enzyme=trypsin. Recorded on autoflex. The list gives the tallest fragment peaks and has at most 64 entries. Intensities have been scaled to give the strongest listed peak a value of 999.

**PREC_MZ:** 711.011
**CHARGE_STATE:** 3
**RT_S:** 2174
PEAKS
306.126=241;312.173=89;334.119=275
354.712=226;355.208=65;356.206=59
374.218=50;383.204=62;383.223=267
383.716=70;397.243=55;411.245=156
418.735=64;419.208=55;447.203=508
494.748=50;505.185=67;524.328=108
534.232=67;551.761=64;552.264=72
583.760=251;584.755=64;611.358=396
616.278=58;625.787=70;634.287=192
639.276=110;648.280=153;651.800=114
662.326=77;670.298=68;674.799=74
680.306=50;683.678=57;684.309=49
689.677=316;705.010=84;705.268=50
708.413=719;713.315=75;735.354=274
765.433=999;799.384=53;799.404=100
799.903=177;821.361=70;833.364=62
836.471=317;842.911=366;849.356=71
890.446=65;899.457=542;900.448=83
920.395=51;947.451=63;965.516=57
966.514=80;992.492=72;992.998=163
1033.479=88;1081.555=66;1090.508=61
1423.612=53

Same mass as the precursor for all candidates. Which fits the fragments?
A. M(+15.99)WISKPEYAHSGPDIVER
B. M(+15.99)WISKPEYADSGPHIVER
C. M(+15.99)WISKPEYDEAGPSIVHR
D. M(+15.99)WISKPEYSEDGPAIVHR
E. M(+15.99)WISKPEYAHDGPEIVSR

C = M(+15.99)WISKPEYDEAGPSIVHR.

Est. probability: 98%
What each peak is: 765.433 [y7], 708.413 [y6], 899.457 [y16^2], 447.203 [b3], 611.358 [y5], 842.911 [y15^2], 836.471 [y8], 689.677 [parent-CH4SO^3], 334.119 [b2], 735.354 [y13^2], 383.223 [y7^2], 583.760 [b9^2], 306.126 [a2], 354.712 [y6^2], 799.903 [y14^2+i], 992.998 [y17^2+i], 411.245 [y3], 648.280 [b10^2], 639.276 [b10-H2O^2], 524.328 [y4], 799.404 [y14^2], 312.173 [y2], 1033.479 [b8-H2O], 705.010 [parent-H2O^3], 662.326 [b5], 674.799 [b11-H2O^2], 992.492 [y17^2], 534.232 [b4], 890.446 [y16-H2O^2], 418.735 [y8^2], 383.204 [b3-CH4SO], 965.516 [y9], 397.243 [int. PSIV], 419.208 [a3], 1423.612 [b12], 374.218 [y7-H2O^2], 705.268 [int. PEYDEA]